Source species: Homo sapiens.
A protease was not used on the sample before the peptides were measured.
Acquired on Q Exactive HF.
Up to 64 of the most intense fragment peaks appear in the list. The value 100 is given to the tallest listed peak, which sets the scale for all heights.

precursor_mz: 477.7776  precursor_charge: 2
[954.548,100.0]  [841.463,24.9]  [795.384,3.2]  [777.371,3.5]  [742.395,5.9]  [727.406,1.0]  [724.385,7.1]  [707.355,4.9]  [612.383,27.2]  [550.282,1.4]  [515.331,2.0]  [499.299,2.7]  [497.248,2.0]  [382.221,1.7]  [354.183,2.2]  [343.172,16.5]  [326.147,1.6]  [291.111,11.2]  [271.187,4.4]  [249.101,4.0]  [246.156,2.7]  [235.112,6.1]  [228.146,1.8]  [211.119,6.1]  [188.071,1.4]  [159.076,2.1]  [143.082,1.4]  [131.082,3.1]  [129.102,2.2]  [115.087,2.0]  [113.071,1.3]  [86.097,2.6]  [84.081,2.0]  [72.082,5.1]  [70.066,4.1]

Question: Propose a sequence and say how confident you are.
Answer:
  ARDPGARVL: 99%

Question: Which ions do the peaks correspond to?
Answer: 70.066 = P immonium, 72.082 = V immonium, 86.097 = L/I immonium, 211.119 = b2-NH3+, 228.146 = b2+, 326.147 = b3-NH3+, 343.172 = b3+, 354.183 = b7-NH3++, 382.221 = int PGAR, 497.248 = b5+, 515.331 = y5+, 612.383 = y6+, 707.355 = b7-NH3+, 724.385 = b7+, 727.406 = y7+, 954.548 = precursor+

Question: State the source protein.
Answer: Apoptosis-inducing factor 1, mitochondrial (AIFM1, O95831), residues 152 to 160.

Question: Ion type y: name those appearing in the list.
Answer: y5, y6 and y7.

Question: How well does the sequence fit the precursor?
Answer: By calculation the m/z is 477.7776, which means an error of 0.0 ppm.

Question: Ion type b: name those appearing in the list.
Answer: b2, b3, b5 and b7.